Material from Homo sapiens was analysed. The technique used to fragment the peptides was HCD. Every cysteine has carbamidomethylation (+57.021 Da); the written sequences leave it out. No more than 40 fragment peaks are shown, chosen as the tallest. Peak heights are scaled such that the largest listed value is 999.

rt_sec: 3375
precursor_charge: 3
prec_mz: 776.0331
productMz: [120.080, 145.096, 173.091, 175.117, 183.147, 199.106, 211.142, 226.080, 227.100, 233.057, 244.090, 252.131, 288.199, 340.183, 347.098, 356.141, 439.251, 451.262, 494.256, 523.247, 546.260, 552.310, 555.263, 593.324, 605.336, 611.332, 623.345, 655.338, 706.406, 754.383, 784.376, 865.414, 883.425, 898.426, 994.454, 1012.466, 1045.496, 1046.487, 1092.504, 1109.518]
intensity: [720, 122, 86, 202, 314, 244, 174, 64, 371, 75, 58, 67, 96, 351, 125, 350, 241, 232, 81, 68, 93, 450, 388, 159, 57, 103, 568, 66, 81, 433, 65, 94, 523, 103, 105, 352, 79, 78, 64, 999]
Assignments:
175.117 y1
288.199 y2
451.262 y3
552.310 y4
623.345 y5
754.383 y6
883.425 y7
1012.466 y8
1109.518 y9
555.263 y9^2+
605.336 y5-H2O
865.414 y7-H2O
994.454 y8-H2O
546.260 y9-H2O^2+
145.096 int. AT-CO
173.091 int. AT
183.147 int. PI-CO
199.106 int. PE-CO
211.142 int. PI
226.080 int. EN-H2O
227.100 int. PE
244.090 int. EN
340.183 int. PIE
356.141 int. PEE
120.080 imm(F)
Best match: (+42.01)-TPIEALCENFPEEMATYLR - very strong, 99%
Modified residues: acetylation on the N-terminus
Elemental formula: C102H156N24O34S2
Calculated mass: 2325.0657 Da
Precursor error: +5.0 ppm
Matched intensity: 84%
Backbone bonds with an ion: 9 of 18
Source protein: Casein kinase I isoform gamma-1 (CSNK1G1, Q9HCP0)
Taxon: Homo sapiens
Measured neutral mass: 2325.077 Da
Order not shown by the fragments: T1-F10